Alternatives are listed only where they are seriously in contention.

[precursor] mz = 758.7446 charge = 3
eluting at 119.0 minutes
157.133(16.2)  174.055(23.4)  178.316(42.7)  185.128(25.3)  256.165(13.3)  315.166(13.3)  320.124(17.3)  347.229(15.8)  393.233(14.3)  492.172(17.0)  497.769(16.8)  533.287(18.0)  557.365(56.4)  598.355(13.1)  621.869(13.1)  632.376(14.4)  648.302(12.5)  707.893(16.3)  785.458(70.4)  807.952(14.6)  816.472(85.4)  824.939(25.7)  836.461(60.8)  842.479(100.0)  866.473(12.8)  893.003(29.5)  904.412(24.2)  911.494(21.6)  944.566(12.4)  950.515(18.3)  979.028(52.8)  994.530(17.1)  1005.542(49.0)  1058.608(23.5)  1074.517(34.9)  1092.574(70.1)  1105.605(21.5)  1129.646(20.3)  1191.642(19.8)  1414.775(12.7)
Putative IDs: {"ALAQTLAGNATAVSYGPMPITVK": 0.99}
Modified residues: none
Formula: C101H168N26O31S
Calculated monoisotopic mass: 2273.2090 Da
Mass error: +1.3 ppm
Backbone bonds with an ion: 11 of 22
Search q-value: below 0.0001
Marked peaks:
| m/z | ion |
|---|---|
| 842.479 | y8 |
| 785.458 | y7 |
| 1092.574 | y10 |
| 557.365 | y5 |
| 1005.542 | y9 |
| 185.128 | b2 |
| 911.494 | b10 |
| 1191.642 | y11 |
| 994.530 | b11-H2O |
| 157.133 | a2 |
| 347.229 | y3 |
| 393.233 | y7++ |
| 256.165 | b3 |
| 598.355 | b6 |

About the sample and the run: Conditions of this sample: organism: Homo sapiens; method: Orbitrap Fusion Lumos, trypsin digest, EThcD. The enzyme used for digestion was trypsin. Spectra were acquired by HCD fragmentation.